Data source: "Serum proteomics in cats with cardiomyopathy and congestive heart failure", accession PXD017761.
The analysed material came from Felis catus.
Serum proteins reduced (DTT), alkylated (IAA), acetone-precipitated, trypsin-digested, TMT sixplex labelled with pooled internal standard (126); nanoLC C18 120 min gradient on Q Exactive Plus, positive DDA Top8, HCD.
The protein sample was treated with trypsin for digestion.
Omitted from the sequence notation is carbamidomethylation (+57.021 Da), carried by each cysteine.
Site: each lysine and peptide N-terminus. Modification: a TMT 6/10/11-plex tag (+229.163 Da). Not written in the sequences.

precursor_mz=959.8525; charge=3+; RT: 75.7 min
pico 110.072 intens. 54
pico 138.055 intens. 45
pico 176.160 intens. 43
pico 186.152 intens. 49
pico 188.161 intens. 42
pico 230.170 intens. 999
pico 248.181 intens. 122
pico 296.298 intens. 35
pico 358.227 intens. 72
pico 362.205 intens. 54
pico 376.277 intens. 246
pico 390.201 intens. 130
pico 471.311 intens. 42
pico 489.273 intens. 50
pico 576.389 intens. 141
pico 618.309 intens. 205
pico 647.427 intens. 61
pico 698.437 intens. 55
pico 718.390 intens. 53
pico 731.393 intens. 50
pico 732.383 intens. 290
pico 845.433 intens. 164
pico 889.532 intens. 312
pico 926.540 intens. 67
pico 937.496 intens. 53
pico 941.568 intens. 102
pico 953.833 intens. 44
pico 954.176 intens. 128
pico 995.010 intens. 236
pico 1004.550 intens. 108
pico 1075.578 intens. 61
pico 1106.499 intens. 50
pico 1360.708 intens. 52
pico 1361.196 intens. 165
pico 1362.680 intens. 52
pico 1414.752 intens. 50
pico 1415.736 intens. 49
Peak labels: 376.277 y1 +K, 576.389 y3 +SL, 647.427 y4 +A, 889.532 y7 +GNA, 1004.550 y8 +N[+0.9840], 1075.578 y9 +A, 1414.752 y12 +PEI, 390.201 b1 +C, 489.273 b2 +V, 618.309 b3 +E, 731.393 b4 +I, 1106.499 b7 +SCQ, 732.383 b8 2+ +K, 845.433 b10 2+ +PE, 937.496 b12 2+ +IA, 995.010 b13 2+ +N[+0.9840], 362.205 a1, 953.833 p-H2O 3+, 954.176 p-NH3 3+, 230.170 cleaved tag
Ranking: {"CVEISCQKPEIAN[+0.9840]GNAASLK": "confident, 99%"}
Modified residues: deamidation on N13; Matched intensity: 76%; Bonds covered: 13 of 19; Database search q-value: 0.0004; From protein: Sushi domain-containing protein (CFH, A0ABI7ZF47); Taxon: Felis catus; Order not fixed by the main ion series: S5-Q7, P9-E10, G14-A16, S18-L19